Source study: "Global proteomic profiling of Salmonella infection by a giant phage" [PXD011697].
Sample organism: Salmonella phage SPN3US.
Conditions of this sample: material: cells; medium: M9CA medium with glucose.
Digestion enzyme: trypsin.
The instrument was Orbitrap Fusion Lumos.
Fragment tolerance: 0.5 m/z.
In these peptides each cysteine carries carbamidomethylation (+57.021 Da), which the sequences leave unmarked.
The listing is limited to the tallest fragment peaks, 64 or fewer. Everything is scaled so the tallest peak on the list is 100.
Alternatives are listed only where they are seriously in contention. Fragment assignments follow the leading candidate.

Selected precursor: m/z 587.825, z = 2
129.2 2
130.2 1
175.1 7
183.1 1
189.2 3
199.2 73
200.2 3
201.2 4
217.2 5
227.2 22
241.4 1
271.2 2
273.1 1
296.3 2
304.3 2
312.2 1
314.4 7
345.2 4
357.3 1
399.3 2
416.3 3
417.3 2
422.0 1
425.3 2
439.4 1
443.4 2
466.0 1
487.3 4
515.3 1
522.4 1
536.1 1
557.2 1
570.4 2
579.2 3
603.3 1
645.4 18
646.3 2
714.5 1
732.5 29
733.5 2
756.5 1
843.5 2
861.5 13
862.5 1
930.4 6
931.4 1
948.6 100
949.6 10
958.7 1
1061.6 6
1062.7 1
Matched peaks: 175.1 [y1+] | 345.2 [y3+] | 416.3 [y4+] | 487.3 [y5+] | 645.4 [y7+] | 732.5 [y8+] | 861.5 [y9+] | 948.6 [y10+] | 1061.6 [y11+] | 227.2 [b2+] | 399.3 [y4-NH3+] | 930.4 [y10-H2O+] | 296.3 [b3-H2O+] | 425.3 [b4-H2O+] | 199.2 [a2+] | 646.3 [y7+ 13C] | 733.5 [y8+ 13C] | 862.5 [y9+ 13C] | 931.4 [y10-H2O+ 13C] | 949.6 [y10+ 13C] | 1062.7 [y11+ 13C]
Candidate peptides:
#1 IISESGTAAGIR: 0.99
Mods: none; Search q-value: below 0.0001; Order not fixed by the main ion series: G6-T7, G10-I11